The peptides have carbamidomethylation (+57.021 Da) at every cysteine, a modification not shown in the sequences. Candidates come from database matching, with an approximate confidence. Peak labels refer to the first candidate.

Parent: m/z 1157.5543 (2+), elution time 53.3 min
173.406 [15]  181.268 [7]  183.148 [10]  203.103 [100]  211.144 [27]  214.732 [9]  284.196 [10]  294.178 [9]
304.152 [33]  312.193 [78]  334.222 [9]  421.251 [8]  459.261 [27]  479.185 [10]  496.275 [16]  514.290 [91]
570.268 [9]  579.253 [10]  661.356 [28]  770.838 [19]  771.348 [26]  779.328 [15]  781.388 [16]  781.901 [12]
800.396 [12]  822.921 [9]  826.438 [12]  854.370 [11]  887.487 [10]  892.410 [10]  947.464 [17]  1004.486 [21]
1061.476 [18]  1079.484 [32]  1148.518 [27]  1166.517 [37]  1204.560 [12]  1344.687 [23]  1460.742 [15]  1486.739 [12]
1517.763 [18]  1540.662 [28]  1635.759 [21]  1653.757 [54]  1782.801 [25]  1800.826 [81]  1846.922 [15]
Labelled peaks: y2 at 203.10, y5 at 514.29, b18 at 1800.83, int. PLT at 312.19, b17 at 1653.76, b13 at 1166.52, y3 at 304.15, b12 at 1079.48, b16 at 1540.66, y6 at 661.36, int. FPLT at 459.26, int. PL at 211.14, b18-H2O at 1782.80, b17-H2O at 1635.76, y15 at 1517.76, b12-H2O at 1061.48, y5-H2O at 496.28, y14 at 1460.74, b8-H2O at 779.33, y18-H2O at 1846.92, b9 at 854.37, int. PL-CO at 183.15, b6-H2O at 579.25
Proposed peptides:
1. GGTAYFAEGPGASPNYIFPLTPS - 90%
Modifications: none
Theoretical neutral mass: 2313.0954 Da
Error: -0.6 ppm
Neutral mass: 2313.094 Da
Peptide ends: one end was not made by the enzyme

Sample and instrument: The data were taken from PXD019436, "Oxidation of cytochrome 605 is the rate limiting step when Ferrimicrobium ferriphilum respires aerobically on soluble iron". organism=Ferrimicrobium acidiphilum DSM 19497. The enzyme used for digestion was trypsin. Acquisition: HCD on Orbitrap Fusion.